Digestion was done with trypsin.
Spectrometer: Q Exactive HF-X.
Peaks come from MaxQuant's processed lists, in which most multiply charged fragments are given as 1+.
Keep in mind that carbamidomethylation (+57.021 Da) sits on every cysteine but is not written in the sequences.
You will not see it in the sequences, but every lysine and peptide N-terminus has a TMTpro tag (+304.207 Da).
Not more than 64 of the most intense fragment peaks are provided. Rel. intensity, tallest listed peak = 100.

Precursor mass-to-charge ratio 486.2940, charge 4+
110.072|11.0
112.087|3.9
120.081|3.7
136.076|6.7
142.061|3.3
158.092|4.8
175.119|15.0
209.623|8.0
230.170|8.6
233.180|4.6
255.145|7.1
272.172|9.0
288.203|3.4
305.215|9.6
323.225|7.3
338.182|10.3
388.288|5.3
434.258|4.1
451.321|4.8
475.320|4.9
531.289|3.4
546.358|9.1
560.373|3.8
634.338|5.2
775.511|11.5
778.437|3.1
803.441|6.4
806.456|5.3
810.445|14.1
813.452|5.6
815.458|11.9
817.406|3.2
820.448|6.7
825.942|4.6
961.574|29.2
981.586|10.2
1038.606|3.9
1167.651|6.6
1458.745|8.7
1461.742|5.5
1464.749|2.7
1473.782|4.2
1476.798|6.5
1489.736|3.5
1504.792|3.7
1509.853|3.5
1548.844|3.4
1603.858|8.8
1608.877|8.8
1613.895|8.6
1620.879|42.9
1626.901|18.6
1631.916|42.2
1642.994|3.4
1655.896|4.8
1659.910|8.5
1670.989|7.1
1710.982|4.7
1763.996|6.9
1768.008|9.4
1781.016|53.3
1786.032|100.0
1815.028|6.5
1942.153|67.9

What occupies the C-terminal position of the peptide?
The residue is arginine (R).

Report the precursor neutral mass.
Computed: 1941.147 Da. Method: (m/z − 1.00728) × 4.

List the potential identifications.
EKDGEAKPR (confidence 0.99)

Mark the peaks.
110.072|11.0 none
112.087|3.9 immonium R-NH3
120.081|3.7 none
136.076|6.7 none
142.061|3.3 none
158.092|4.8 y1-NH3
175.119|15.0 y1
209.623|8.0 none
230.170|8.6 none
233.180|4.6 none
255.145|7.1 y2-NH3
272.172|9.0 y2
288.203|3.4 none
305.215|9.6 intact tag
323.225|7.3 none
338.182|10.3 none
388.288|5.3 none
434.258|4.1 b1
451.321|4.8 none
475.320|4.9 none
531.289|3.4 none
546.358|9.1 none
560.373|3.8 none
634.338|5.2 none
775.511|11.5 y4
778.437|3.1 none
803.441|6.4 none
806.456|5.3 none
810.445|14.1 none
813.452|5.6 none
815.458|11.9 none
817.406|3.2 none
820.448|6.7 none
825.942|4.6 none
961.574|29.2 y6
981.586|10.2 b3
1038.606|3.9 b4
1167.651|6.6 b5
1458.745|8.7 none
1461.742|5.5 none
1464.749|2.7 none
1473.782|4.2 none
1476.798|6.5 none
1489.736|3.5 none
1504.792|3.7 none
1509.853|3.5 none
1548.844|3.4 none
1603.858|8.8 none
1608.877|8.8 none
1613.895|8.6 none
1620.879|42.9 none
1626.901|18.6 none
1631.916|42.2 none
1642.994|3.4 a7
1655.896|4.8 none
1659.910|8.5 none
1670.989|7.1 b7
1710.982|4.7 none
1763.996|6.9 none
1768.008|9.4 none
1781.016|53.3 none
1786.032|100.0 none
1815.028|6.5 none
1942.153|67.9 prec